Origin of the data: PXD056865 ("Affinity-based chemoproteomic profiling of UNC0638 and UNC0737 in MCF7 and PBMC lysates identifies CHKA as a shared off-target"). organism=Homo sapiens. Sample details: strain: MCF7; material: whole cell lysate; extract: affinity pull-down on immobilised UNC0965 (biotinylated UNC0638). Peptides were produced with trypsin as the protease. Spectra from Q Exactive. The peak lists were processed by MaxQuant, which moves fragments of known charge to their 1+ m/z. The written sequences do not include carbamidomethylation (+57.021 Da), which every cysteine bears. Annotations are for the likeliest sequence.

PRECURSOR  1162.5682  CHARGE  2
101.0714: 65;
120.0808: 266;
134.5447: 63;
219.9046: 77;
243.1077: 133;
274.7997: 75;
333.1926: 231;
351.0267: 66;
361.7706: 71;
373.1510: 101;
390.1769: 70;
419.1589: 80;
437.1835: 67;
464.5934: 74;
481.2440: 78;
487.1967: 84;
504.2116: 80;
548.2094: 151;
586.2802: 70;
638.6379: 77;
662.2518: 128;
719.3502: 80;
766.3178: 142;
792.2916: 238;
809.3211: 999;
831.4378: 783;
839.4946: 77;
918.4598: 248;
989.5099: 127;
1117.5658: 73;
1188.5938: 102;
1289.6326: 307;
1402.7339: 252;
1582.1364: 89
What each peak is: {"y2 +WK": 333.1926, "y7": 831.4378, "y8 +S": 918.4598, "y9 +A": 989.5099, "y10 +Q": 1117.5658, "y11 +A": 1188.5938, "y12 +T": 1289.6326, "y13 +L": 1402.7339, "b4": 548.2094, "b5 +N": 662.2518, "b6 +F": 809.3211, "b6-NH3": 792.2916, "int(NQ)": 243.1077, "int(FNQ)": 390.1769, "Imm-Q": 101.0714, "Imm-F": 120.0808}
First choice: (+43.01)-DFNQNFILTAQASPSNTVWK - 0.85; anything else - 0.15
Molecular formula: C104H154N28O33; Monoisotopic mass: 2323.1233 Da; Cleavages seen: 11 of 19; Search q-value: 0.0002; Protein match: NTF2-related export protein 1 (NXT1, Q9UKK6)